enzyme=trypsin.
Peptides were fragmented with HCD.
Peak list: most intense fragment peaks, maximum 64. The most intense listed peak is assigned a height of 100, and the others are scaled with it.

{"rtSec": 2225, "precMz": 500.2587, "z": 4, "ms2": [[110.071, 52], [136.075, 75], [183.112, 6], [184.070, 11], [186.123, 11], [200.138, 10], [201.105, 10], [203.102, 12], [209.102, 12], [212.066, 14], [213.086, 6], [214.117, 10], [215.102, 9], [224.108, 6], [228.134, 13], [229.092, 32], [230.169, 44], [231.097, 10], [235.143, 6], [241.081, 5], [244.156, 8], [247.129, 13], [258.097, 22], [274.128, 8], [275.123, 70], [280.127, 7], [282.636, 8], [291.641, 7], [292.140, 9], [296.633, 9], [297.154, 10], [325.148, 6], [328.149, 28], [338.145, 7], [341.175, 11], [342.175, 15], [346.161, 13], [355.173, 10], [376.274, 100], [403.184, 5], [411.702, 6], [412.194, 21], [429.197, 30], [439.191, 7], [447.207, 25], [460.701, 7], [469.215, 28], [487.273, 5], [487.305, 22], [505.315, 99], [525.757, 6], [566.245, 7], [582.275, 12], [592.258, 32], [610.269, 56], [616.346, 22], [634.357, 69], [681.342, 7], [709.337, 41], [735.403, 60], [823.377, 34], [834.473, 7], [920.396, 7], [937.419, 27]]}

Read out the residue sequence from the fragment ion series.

The 4+ precursor at m/z 500.2587 corresponds to a neutral mass of 1997.006 Da.

Starting from water plus a proton (19.018), the y series reads from the C-terminus:
y1 376.274: +357.256 = K(+229.16)
y2 505.315: +129.041 = E
y3 634.357: +129.042 = E
y4 735.403: +101.046 = T
y5 834.473: +99.070 = V
From the final y ion to the full peptide (MH+): 1163.54 = an unread stretch

From a start of one proton (1.007), the b ions read from the N-terminal end:
b2 275.123: +274.116 = perhaps H + H
b3 346.161: +71.038 = A
b4 447.207: +101.046 = T
b5 610.269: +163.062 = Y
b6 709.337: +99.068 = V
b7 823.377: +114.040 = N
b8 937.419: +114.042 = N

The complement of y 834.473 lies 227.13 from b 937.419: possibly A + R, or L/I + N, or Q + V

Partial sequence: {274.116}ATYVNN{227.13}VTEEK(+229.16).

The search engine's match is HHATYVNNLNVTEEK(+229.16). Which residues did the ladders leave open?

- HH: calculated 274.118, observed 274.116
- LN: calculated 227.127, observed 227.13
Whole peptide: calculated 1997.017 Da, measured 1997.006.

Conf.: 99%
Matched peaks: {"immonium H": 110.071, "immonium Y": 136.075, "int. VN-CO": 186.123, "int. NL-CO": 200.138, "int. TE-CO": 203.102, "int. HA": 209.102, "int. TE-H2O": 213.086, "int. VN": 214.117, "b4-H2O++": 215.102, "b4++": 224.108, "int. NL": 228.134, "int. NN": 229.092, "tag ion": 230.169, "int. TE": 231.097, "y2-H2O++": 244.156, "a2": 247.129, "b2": 275.123, "b5-H2O++": 296.633, "b3-H2O": 328.149, "int. NNL": 342.175, "b3": 346.161, "b6++": 355.173, "y1": 376.274, "b7-H2O++": 403.184, "b7++": 412.194, "b4-H2O": 429.197, "b4": 447.207, "b8-NH3++": 460.701, "b8++": 469.215, "y2-H2O": 487.305, "y2": 505.315, "b9++": 525.757, "a5": 582.275, "b5-H2O": 592.258, "b5": 610.269, "y3-H2O": 616.346, "y3": 634.357, "a6": 681.342, "b6": 709.337, "y4": 735.403, "b7": 823.377, "y5": 834.473, "b8-NH3": 920.396, "b8": 937.419}